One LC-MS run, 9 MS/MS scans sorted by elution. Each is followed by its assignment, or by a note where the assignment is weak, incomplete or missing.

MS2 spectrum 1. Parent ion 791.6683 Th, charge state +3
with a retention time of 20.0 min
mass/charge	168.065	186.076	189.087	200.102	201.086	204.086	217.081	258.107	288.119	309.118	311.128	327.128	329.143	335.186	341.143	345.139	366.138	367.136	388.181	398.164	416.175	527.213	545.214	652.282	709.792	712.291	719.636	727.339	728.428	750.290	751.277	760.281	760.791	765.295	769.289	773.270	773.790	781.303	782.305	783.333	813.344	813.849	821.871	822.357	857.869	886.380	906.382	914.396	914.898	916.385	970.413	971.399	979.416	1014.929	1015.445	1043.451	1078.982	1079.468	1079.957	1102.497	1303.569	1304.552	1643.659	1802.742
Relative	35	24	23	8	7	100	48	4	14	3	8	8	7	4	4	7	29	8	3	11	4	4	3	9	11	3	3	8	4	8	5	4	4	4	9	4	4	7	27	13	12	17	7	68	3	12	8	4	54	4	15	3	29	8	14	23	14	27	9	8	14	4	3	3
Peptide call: SEAGAEGGAPQN[Deamidated]GC[Carbamidomethyl]QDEHKNSTK (95%)
Fragment assignments: 822.357 (y14^2); 914.898 (y17^2); 217.081 (b2); 979.416 (y18^2); 189.087 (a2); 1043.451 (y20^2); 813.849 (y14-NH3^2); 970.413 (y18-H2O^2); 288.119 (b3); 1078.982 (y21^2); 1303.569 (y11); 886.380 (y16^2); 813.344 (y14-H2O^2); 398.164 (b5-H2O); 709.792 (y12^2); 652.282 (y11^2); 906.382 (y17-NH3^2); 200.102 (int(AGA)); 327.128 (b4-H2O); 1014.929 (y19^2); 329.143 (int(EAGA)); 201.086 (int(EA)); 345.139 (b4); 258.107 (int(EAG)); 527.213 (b6-H2O); 416.175 (b5); 341.143 (int(PQN[Deamidated])); 335.186 (y3); 857.869 (y15^2); 712.291 (b9-H2O); 388.181 (a5); 545.214 (b6)

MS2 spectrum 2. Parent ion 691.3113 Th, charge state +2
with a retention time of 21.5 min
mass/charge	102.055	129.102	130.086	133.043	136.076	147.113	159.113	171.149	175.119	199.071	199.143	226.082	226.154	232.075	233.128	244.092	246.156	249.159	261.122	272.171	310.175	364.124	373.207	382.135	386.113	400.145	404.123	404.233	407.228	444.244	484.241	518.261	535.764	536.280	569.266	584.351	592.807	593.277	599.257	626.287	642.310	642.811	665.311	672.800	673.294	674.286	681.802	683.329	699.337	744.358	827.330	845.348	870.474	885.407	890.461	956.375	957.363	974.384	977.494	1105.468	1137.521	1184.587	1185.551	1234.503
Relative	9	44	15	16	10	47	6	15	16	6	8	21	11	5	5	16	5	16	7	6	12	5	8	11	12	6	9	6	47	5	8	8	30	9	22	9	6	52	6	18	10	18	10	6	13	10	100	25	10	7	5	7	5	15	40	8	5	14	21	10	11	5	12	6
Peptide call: ENC[Carbamidomethyl]SPKEEPYK at M+1 (99%)
Fragment assignments: 681.802 (prec-H2O^2); 407.228 (y3); 147.113 (y1); 129.102 (y1-H2O); 890.461 (y7); 569.266 (y9^2); 977.494 (y8); 226.082 (b2-H2O); 626.287 (y10^2); 133.043 (imm(C(cam))); 244.092 (b2); 130.086 (y1-NH3); 974.384 (b8); 386.113 (b3-H2O); 310.175 (y2); 1137.521 (y9); 226.154 (int(PK)); 136.076 (imm(Y)); 665.311 (y5); 404.123 (b3); 102.055 (a1); 484.241 (int(PKEE)); 956.375 (b8-H2O); 518.261 (y4-H2O); 261.122 (int(PY)); 845.348 (b7); 744.358 (int(PKEEPY)); 1234.503 (b10); 827.330 (b7-H2O); 957.363 (b8-NH3); 233.128 (int(PY-CO))

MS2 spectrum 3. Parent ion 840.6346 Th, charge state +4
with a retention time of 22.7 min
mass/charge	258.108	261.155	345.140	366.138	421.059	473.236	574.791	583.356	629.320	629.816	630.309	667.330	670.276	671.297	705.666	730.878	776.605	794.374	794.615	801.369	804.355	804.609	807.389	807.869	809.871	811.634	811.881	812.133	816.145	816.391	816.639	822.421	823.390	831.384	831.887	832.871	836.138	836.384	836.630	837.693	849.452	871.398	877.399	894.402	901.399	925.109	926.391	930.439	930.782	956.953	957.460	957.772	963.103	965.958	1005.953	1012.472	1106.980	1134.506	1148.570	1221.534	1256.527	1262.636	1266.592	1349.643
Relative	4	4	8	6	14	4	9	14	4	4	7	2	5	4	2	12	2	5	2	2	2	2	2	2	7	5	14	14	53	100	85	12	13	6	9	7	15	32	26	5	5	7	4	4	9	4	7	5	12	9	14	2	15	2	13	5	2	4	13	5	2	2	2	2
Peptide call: DAASKPSGEGSFSKPGDGGS[Phospho]PSKPSDHEPPKNK (85%)
Fragment assignments: 816.391 (prec-H3PO4^4 M+1); 816.639 (prec-H3PO4^4 M+2); 816.145 (prec-H3PO4^4); 836.384 (prec-NH3^4); 836.630 (prec-NH3^4 M+1); 836.138 (prec-H2O^4); 963.103 (y28^3); 583.356 (y5); 812.133 (y32^4 M+1); 811.881 (y32^4); 957.460 (y19-H3PO4^2 M+1); 1005.953 (y19^2); 1148.570 (y10); 730.878 (y13^2); 956.953 (y19-H3PO4^2); 574.791 (y10^2); 901.399 (b20-H3PO4^2); 345.140 (b4); 871.398 (y16^2); 809.871 (b17^2); 926.391 (b28^3); 849.452 (y7); 1221.534 (b13); 837.693 (b26^3); 258.108 (b3); 473.236 (b5); 1134.506 (b12); 261.155 (y2); 1349.643 (b14)

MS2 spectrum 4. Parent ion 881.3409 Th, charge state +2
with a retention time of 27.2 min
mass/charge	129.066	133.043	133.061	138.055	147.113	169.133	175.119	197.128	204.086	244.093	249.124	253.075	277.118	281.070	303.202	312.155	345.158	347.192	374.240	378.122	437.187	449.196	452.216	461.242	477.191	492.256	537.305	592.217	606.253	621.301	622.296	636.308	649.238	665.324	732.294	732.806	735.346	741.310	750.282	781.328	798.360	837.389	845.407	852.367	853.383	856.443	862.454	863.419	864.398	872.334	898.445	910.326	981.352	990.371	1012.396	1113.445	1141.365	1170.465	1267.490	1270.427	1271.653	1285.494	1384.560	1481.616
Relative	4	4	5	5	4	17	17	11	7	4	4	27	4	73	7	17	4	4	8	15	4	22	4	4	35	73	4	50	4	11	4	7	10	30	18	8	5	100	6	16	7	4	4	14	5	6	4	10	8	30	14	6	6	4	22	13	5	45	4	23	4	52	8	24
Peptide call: C[Pyro-carbamidomethyl]HPVDGTC[Carbamidomethyl]AC[Carbamidomethyl]EPGYR (75%)
Fragment assignments: 741.310 (y13^2); 281.070 (b2); 492.256 (y4); 1285.494 (y11); 592.217 (b5); 1170.465 (y10); 477.191 (b4); 872.334 (prec-H2O^2); 253.075 (a2); 1481.616 (y13); 1270.427 (b11); 449.196 (a4); 1012.396 (y8); 175.119 (y1); 169.133 (int(PV-CO)); 312.155 (int(PVD)); 781.328 (y6); 378.122 (b3); 852.367 (y7); 1113.445 (y9); 621.301 (y5); 197.128 (int(PV)); 649.238 (b6); 1384.560 (y12); 981.352 (b9); 910.326 (b8); 750.282 (b7); 133.043 (imm(C(cam))); 1267.490 (y11-H2O)

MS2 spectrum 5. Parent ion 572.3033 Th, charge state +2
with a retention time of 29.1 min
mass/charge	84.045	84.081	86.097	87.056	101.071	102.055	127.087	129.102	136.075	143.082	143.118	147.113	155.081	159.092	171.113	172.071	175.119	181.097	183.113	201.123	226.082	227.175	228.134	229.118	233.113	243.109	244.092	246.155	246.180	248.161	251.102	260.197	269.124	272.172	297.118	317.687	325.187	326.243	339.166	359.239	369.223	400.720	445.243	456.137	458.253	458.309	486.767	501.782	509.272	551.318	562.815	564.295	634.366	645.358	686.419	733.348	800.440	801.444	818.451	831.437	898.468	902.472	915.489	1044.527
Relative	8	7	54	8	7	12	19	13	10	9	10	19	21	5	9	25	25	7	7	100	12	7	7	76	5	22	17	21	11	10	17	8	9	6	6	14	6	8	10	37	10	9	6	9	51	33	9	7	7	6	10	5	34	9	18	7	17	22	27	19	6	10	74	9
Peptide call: VENN[Deamidated]DLVIAR (98%)
Fragment assignments: 201.123 (a2); 229.118 (b2); 915.489 (y8); 86.097 (imm(L/I)); 458.253 (y8^2); 359.239 (y3); 458.309 (y4); 175.119 (y1); 801.444 (y7); 246.155 (y2); 686.419 (y6); 244.092 (int(EN)); 102.055 (imm(E)); 226.082 (int(EN-H2O)); 1044.527 (y9); 84.045 (imm(E-H2O)); 326.243 (int(LVI)); 87.056 (imm(N))

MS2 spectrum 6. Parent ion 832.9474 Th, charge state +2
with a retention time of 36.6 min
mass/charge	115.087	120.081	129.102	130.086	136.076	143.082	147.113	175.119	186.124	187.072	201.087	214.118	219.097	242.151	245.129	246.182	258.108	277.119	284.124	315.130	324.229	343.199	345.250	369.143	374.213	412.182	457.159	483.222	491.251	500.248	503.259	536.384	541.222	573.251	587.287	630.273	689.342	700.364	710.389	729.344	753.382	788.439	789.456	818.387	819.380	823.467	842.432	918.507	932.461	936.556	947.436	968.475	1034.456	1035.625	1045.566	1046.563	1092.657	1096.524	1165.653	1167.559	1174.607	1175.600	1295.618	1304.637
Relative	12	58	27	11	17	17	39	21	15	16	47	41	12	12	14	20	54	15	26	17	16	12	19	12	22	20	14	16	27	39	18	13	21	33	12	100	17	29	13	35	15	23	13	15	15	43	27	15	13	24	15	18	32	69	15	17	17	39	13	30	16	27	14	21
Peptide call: GKN[Deamidated]AQPLLLVGPEGAEA (90%)
Fragment assignments: 630.273 (y7); 1035.625 (b10); 258.108 (int(EGA)); 201.087 (y2-H2O); 823.467 (b8); 500.248 (b5); 729.344 (y8); 573.251 (y6); 842.432 (y9); 284.124 (b3-NH3); 936.556 (b9); 412.182 (int(N[Deamidated]AQP)); 315.130 (int(N[Deamidated]AQ)); 1092.657 (b11); 483.222 (b5-NH3); 324.229 (int(PLL)); 186.124 (b2); 710.389 (b7); 536.384 (int(PLLLV)); 1165.653 (y12); 219.097 (y2)

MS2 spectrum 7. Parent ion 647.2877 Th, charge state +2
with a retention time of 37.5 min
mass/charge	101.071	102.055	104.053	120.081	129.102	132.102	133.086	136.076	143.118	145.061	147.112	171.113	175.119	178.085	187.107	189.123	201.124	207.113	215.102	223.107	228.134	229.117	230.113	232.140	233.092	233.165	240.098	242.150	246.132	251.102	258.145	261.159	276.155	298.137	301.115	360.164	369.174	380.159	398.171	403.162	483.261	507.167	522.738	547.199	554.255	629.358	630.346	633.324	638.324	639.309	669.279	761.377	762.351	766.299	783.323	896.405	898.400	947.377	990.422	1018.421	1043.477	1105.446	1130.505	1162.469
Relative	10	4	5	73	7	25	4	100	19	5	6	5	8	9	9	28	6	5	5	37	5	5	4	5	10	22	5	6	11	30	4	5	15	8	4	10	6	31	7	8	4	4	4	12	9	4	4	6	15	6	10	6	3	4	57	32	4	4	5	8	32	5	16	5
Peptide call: YSFINDNAASGI + a sodium ion in place of a proton (+21.982 Da) (site open) (90%)
Fragment assignments: 136.076 (imm(Y)); 120.081 (imm(F)); 783.323 (y8); 223.107 (a2); 896.405 (y9); 1043.477 (y10); 380.159 (b3-H2O); 251.102 (b2); 189.123 (y2); 132.102 (y1); 233.165 (int(FI-CO)); 1130.505 (y11); 276.155 (y3); 233.092 (b2-H2O); 669.279 (y7); 1018.421 (b9); 398.171 (b3); 1105.446 (b10); 228.134 (int(IN)); 261.159 (int(FI)); 171.113 (y2-H2O); 1162.469 (b11); 990.422 (a9); 145.061 (int(SG)); 230.113 (int(AAS)); 947.377 (b8); 766.299 (y8-NH3); 258.145 (y3-H2O)

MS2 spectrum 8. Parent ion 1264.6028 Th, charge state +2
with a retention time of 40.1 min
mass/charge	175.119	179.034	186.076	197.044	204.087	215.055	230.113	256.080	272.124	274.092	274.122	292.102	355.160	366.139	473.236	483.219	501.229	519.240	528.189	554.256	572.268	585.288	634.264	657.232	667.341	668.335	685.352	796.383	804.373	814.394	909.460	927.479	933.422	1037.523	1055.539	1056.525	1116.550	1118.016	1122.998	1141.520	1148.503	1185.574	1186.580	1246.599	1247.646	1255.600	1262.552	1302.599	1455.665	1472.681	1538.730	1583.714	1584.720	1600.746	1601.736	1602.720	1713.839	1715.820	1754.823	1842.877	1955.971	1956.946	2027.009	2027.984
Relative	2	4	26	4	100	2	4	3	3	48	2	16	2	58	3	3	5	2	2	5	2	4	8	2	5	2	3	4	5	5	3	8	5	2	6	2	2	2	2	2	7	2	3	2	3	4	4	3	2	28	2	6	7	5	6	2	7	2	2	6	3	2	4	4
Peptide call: TQDGVALEIQPLNSQEGIDNEEK at M+1 (90%)
Fragment assignments: 1472.681 (y13); 634.264 (y5); 927.479 (b9); 1148.503 (y10); 1584.720 (y14-NH3 M+1); 1713.839 (y15); 1842.877 (y16); 1583.714 (y14-NH3); 1055.539 (b10); 1601.736 (y14 M+1); 1600.746 (y14); 554.256 (b6-H2O); 804.373 (y7); 501.229 (b5); 667.341 (b7-H2O); 814.394 (b8); 933.422 (y8); 230.113 (b2); 1255.600 (prec-NH3^2); 2027.009 (y18); 796.383 (b8-H2O); 1262.552 (y11); 473.236 (a5); 909.460 (b9-H2O); 685.352 (b7); 483.219 (b5-H2O); 272.124 (int(DGV)); 1955.971 (y17); 519.240 (y4); 1455.665 (y13-NH3); 1037.523 (b10-H2O); 572.268 (b6)

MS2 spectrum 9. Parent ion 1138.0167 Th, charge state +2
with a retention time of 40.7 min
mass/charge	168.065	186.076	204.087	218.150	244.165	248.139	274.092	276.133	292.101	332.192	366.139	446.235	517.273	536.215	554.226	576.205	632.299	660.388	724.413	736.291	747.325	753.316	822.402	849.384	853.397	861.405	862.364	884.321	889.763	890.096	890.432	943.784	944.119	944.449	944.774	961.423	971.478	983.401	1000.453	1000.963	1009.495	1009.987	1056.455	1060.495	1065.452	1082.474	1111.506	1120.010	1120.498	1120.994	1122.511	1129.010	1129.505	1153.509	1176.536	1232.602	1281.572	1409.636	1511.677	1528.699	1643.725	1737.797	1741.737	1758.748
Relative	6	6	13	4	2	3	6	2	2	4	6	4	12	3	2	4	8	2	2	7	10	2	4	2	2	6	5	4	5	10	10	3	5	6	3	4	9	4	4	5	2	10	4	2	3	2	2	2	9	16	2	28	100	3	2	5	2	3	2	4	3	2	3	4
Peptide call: QFYDQALQQAVVDDDANNAK + a sodium ion in place of a proton (+21.982 Da) (site open) (90%)
Fragment assignments: 1129.505 (prec-NH3^2); 1129.010 (prec-H2O^2); 517.273 (y5); 747.325 (y7); 632.299 (y6); 736.291 (b6-NH3); 861.405 (y16^2); 1000.963 (y18^2 M+1); 218.150 (y2); 332.192 (y3); 1528.699 (b13); 983.401 (y9); 1000.453 (y18^2); 1758.748 (b15); 446.235 (y4); 1065.452 (y10-NH3); 1741.737 (b15-NH3); 1643.725 (b14); 248.139 (a2); 1409.636 (y13); 1153.509 (y11); 536.215 (b4-H2O); 849.384 (b7-NH3); 276.133 (b2); 1511.677 (b13-NH3); 554.226 (b4); 753.316 (b6); 1122.511 (b9); 1176.536 (b10-NH3); 1082.474 (y10); 1281.572 (y12)

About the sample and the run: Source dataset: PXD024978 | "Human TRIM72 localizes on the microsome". This one is from Homo sapiens. The study asks which vesicles human TRIM72 binds when it is overexpressed in cells. Strep-tagged human TRIM72 was expressed in HEK293T cells and affinity purified, and the microvesicle-containing size exclusion fraction was profiled by proteomics, followed by gene ontology analysis. There is one run and no group comparison. Streptactin affinity purification of 2xStrep-TRIM72 from HEK293T, Superose 6 SEC; microvesicle fraction lysed in SDS, FASP trypsin digest; nano-LC C18 Q Exactive top10 DDA; SEQUEST search of human UniProt. Conditions of this sample: strain: HEK293T; material: TRIM72-bound microvesicle fraction (size exclusion chromatography); genotype: overexpression of 2xStrep-tagged human TRIM72; time: 48 h after transfection; extract: streptactin affinity purification and size exclusion fraction, FASP digest. The protein sample was treated with trypsin for digestion. Measured on Q Exactive (HCD).